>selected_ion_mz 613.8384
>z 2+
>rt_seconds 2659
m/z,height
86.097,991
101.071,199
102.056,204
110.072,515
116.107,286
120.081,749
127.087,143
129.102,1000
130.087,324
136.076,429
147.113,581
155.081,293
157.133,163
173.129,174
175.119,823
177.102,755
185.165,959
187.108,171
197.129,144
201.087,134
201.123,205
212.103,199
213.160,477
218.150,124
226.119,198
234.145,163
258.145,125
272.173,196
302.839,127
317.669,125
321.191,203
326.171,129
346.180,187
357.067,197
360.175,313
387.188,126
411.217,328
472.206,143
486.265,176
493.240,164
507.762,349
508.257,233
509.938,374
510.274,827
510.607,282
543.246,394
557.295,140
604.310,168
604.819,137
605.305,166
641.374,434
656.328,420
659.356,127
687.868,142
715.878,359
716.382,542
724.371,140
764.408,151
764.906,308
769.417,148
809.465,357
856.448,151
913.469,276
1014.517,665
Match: LVTGSLLAC(cam)HR
Confidence in the match: confident, 99%
Chemical formula: C52H91N17O15S; Calculated mass: 1225.6601 Da; Precursor error: +1.7 ppm; Intensity explained: 33%; Cleavages seen: 9 of 10; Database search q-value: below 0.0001; From protein: Ubiquitin carboxyl-terminal hydrolase 24 (Usp24, B1AY13); Species: Mus musculus; Order taken from the database: C9-H10
Annotated peaks:
mz,ion
86.097,immonium L/I
110.072,immonium H
175.119,y1
185.165,a2
213.160,b2
258.145,int VTG
472.206,y3
507.762,y9++
543.246,y4
557.295,y10++
656.328,y5
769.417,y6
856.448,y7
913.469,y8
1014.517,y9

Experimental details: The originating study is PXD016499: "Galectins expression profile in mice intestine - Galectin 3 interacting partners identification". Taxon: Mus musculus. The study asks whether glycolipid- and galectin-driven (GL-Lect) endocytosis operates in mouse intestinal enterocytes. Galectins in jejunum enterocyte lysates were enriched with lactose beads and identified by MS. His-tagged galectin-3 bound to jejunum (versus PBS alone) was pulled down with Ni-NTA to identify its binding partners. Conditions of this sample: strain: C57BL/6; material: jejunum enterocytes. The sample was digested using trypsin. MS/MS fragmentation: HCD.